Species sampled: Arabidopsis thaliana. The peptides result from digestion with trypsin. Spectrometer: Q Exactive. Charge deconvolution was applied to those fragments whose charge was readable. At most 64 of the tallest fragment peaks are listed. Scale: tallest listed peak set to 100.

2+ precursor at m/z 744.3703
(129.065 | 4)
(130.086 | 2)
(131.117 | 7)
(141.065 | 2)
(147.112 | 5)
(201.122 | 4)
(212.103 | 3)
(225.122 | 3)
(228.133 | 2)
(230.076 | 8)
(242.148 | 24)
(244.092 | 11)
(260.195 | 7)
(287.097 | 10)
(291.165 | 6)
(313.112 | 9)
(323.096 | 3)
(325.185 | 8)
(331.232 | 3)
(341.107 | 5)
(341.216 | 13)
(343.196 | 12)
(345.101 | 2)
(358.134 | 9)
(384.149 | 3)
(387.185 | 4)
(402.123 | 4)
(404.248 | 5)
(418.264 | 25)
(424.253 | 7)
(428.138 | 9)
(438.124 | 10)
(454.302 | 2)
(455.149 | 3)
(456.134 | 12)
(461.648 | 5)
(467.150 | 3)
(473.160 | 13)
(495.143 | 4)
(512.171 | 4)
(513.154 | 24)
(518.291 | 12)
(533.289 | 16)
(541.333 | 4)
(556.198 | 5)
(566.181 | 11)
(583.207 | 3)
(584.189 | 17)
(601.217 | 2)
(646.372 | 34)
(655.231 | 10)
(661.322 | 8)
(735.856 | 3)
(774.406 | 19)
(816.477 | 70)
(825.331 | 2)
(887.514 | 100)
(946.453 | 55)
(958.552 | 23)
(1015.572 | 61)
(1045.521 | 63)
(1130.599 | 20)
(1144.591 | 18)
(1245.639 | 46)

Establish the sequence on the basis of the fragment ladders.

Neutral mass 1486.726 Da (precursor m/z 744.3703, 2+).

y series from the C-terminal end, starting value H2O + H+ (19.018):
y1 147.112: +128.094 = K
y2 260.195: +113.083 = L/I
y3 331.232: +71.037 = A
y4 418.264: +87.032 = S
y5 533.289: +115.025 = D
y6 646.372: +113.083 = L/I
y8 816.477: +170.105 = a gap that may be A + V, or G + L/I (this step gives no order)
y9 887.514: +71.037 = A
y10 958.552: +71.038 = A
y11 1015.572: +57.020 = G
y12 1130.599: +115.027 = D
Gap between the last y ion and the whole peptide (MH+): 357.13 = a gap, left open

The b ions, taken from the N-terminus, build up from a proton (1.007):
b? 129.065: +128.058 = a gap that may be Q, or A + G (this step gives no order)
b? 244.092: +115.027 = D
b? 358.134: +114.042 = N
b? 473.160: +115.026 = D
b? 601.217: +128.057 = a gap that may be Q, or A + G (this step gives no order)

Combined: [128.058 Da]DNDGAA[170.105 Da]LDSALK. These steps give only the mass of each gap. Each L may be isoleucine.

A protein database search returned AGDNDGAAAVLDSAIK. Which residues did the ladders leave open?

128.058 = AG (calculated 128.059)
170.105 = AV (calculated 170.106)
Calculated mass 1486.726 Da; observed 1486.726 Da.

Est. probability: 99%
Fragment assignments: 147.112 -> y1 +K, 260.195 -> y2 +I, 331.232 -> y3 +A, 418.264 -> y4 +S, 533.289 -> y5 +D, 646.372 -> y6 +L, 816.477 -> y8 +AV, 887.514 -> y9 +A, 958.552 -> y10 +A, 1015.572 -> y11 +G, 1130.599 -> y12 +D, 129.065 -> b2 +AG, 244.092 -> b3 +D, 358.134 -> b4 +N, 473.160 -> b5 +D, 601.217 -> b7 +GA, 130.086 -> y1-NH3, 341.107 -> b4-NH3, 455.149 -> b5-H2O, 456.134 -> b5-NH3, 512.171 -> b6-H2O, 513.154 -> b6-NH3, 583.207 -> b7-H2O, 584.189 -> b7-NH3, 655.231 -> b8-NH3, 825.331 -> b10-NH3, 735.856 -> parent-NH3²⁺, 230.076 -> internal DN, 242.148 -> internal AAV, 287.097 -> internal GDN, 345.101 -> internal DND, 387.185 -> internal LDSA, 402.123 -> internal GDND